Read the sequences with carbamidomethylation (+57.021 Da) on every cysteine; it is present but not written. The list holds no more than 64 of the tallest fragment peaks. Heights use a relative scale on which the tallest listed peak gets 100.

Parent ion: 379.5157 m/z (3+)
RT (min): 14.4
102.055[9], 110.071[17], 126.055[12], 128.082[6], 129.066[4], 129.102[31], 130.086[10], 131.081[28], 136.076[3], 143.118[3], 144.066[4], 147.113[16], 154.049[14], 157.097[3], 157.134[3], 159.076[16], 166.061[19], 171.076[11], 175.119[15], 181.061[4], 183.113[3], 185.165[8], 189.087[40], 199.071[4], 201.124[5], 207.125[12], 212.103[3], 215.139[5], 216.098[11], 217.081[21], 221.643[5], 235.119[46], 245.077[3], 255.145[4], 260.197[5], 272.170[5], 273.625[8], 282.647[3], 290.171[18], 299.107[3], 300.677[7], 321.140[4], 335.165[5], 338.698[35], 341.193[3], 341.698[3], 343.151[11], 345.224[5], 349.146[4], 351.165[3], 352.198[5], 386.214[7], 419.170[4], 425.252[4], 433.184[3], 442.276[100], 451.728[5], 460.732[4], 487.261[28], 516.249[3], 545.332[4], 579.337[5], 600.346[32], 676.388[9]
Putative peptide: SEEDPHPAVR
Reliability: 99%
PTMs: none
Molecular formula: C47H73N15O18
Monoisotopic mass: 1135.5258 Da
Precursor error: -0.5 ppm
Neutral mass: 1135.525 Da
Interpreted peaks:
mz,ion
175.119,y1
345.224,y3
442.276,y4
221.643,y4++
579.337,y5
290.171,y5++
676.388,y6
338.698,y6++
460.732,y8++
217.081,b2
425.252,y4-NH3
451.728,y8-H2O++
516.249,y9-H2O++
199.071,b2-H2O
189.087,a2
102.055,immonium E
110.071,immonium H

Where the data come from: Origin (species): Marchantia polymorpha. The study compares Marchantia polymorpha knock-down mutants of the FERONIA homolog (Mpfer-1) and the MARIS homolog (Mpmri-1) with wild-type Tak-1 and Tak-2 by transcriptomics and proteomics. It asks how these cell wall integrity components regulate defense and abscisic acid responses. The sample: run type: fraction series; material: thallus with rhizoids; pooled conditions: Tak-1, Tak-2, Mpfer-1, Mpmri-1; extract: strong cation exchange fractionation; fraction: SCX fraction 7. Enzyme: trypsin. The instrument in this experiment was Q Exactive Plus; ions were fragmented by HCD.